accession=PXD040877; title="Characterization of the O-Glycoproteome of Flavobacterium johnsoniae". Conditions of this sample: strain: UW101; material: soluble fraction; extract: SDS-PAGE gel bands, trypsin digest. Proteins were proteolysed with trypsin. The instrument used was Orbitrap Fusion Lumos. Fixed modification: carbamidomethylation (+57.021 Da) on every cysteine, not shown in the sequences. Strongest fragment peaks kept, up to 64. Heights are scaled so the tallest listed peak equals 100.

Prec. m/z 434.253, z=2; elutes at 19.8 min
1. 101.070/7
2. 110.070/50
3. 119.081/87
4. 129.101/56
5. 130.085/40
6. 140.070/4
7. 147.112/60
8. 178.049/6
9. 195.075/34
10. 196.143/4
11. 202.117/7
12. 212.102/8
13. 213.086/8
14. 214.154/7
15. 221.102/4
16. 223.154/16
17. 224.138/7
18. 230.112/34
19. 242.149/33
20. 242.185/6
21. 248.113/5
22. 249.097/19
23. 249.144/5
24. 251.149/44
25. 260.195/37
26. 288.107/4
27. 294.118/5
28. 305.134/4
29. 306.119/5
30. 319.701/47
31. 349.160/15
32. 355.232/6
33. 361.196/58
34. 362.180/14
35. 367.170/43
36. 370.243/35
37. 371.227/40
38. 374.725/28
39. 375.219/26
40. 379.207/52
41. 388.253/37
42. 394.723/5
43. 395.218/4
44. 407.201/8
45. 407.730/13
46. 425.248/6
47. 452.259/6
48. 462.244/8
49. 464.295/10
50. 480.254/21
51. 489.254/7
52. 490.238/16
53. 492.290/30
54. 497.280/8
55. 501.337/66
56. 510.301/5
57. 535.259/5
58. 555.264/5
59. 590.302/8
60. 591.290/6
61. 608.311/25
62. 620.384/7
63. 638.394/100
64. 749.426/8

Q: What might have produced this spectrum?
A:
1. TQHLQIK, 99%

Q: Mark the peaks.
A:
mz,ion
101.070,immonium Q
110.070,immonium H
129.101,y1-H2O
130.085,y1-NH3
147.112,y1
202.117,a2
212.102,b2-H2O
213.086,b2-NH3
214.154,internal-LQ-CO
223.154,internal-HL-CO
230.112,b2
242.149,internal-LQ
242.185,y2-H2O
251.149,internal-HL
260.195,y2
319.701,y5++
349.160,b3-H2O
355.232,internal-LQI
367.170,b3
370.243,y3-H2O
371.227,y3-NH3
375.219,y6-NH3++
379.207,internal-QHL
388.253,y3
425.248,precursor-H2O++
452.259,a4
462.244,b4-H2O
480.254,b4
492.290,internal-HLQI
501.337,y4
590.302,b5-H2O
591.290,b5-NH3
608.311,b5
638.394,y5
749.426,y6-NH3